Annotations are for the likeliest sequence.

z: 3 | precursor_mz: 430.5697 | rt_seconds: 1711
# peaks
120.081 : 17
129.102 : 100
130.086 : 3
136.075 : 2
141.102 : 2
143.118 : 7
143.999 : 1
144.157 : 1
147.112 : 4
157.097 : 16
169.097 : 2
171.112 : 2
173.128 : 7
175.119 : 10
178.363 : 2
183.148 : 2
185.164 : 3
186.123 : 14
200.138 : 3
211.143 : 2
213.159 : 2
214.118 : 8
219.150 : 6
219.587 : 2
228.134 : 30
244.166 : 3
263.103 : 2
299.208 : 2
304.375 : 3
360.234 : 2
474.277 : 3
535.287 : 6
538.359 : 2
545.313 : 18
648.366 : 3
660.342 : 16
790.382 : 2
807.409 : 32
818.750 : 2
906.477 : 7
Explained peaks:
* 175.119 = y1+
* 360.234 = y3+
* 474.277 = y4+
* 545.313 = y5+
* 660.342 = y6+
* 807.409 = y7+
* 906.477 = y8+
* 157.097 = b2+
* 214.118 = b3+
* 790.382 = y7-NH3+
* 129.102 = a2+
* 186.123 = a3+
* 143.118 = internal GL-CO
* 171.112 = internal GL
* 185.164 = internal LV-CO
* 213.159 = internal LV
* 228.134 = internal GGL
* 263.103 = internal FD
* 120.081 = immonium F
Proposed peptide: GVGGLVFDANGKR (firm, 99%)
Modifications: none
Formula: C56H92N18O17
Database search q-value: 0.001
Measured neutral mass: 1288.687 Da

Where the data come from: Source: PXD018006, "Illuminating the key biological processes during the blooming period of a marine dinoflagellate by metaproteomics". The biological material was derived from Prorocentrum donghaiense. The sample: material: cells (field phytoplankton); setting: coastal sea, dinoflagellate bloom area; extract: tryptic peptides, high-pH reversed-phase fraction. Digestion: trypsin. The instrument was Q Exactive HF, and the fragmentation method was HCD.